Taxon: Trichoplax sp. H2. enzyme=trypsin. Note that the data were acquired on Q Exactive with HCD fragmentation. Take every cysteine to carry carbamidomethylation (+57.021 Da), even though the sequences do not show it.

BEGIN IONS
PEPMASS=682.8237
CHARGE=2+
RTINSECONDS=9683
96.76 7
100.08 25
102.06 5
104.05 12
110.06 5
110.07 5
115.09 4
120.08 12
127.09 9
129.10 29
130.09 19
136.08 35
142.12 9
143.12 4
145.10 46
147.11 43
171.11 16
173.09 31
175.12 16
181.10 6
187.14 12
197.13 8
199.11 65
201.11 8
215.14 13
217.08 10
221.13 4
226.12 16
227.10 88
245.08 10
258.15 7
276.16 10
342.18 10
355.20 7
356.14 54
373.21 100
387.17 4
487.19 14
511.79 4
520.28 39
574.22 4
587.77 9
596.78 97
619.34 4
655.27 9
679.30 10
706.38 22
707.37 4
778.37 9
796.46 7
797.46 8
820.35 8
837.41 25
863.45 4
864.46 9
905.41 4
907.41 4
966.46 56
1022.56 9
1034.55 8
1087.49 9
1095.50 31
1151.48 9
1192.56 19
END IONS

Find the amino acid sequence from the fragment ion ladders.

Precursor record: m/z 682.8237 | charge 2+ | neutral mass 1363.633 Da.

y-ion series, C-terminus onward, starting at 19.018 (water plus a proton):
y1 147.11: +128.09 = K
y2 276.16: +129.05 = E
y3 373.21: +97.05 = P
y4 520.28: +147.07 = F
y5 619.34: +99.06 = V
y6 706.38: +87.04 = S
y7 837.41: +131.03 = M
y8 966.46: +129.05 = E
y9 1095.50: +129.04 = E
y10 1192.56: +97.06 = P
Beyond the last y ion, up to the whole peptide (MH+): 172.08 = a gap consistent with A + T

Putting the steps together: <172.08>PEEMSVFPEK. This is not a full sequence.

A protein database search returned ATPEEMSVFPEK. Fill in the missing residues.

AT accounts for the 172.08 gap (calc. 172.085).
The peptide's calculated mass is 1363.633 Da.

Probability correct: 99%
Annotation: 373.21 = y3, 596.78 = y10(2+), 227.10 = PE internal, 199.11 = TP internal, 966.46 = y8, 356.14 = PEE internal, 145.10 = a2, 147.11 = y1, 520.28 = y4, 173.09 = b2, 1095.50 = y9, 129.10 = y1-H2O, 837.41 = y7, 706.38 = y6, 130.09 = y1-NH3, 1192.56 = y10, 171.11 = TP-CO internal, 487.19 = PEEM internal, 120.08 = immonium F, 104.05 = immonium M, 276.16 = y2, 587.77 = y10-H2O(2+), 355.20 = y3-H2O, 258.15 = y2-H2O, 181.10 = TP-H2O internal, 102.06 = immonium E, 619.34 = y5, 574.22 = PEEMS internal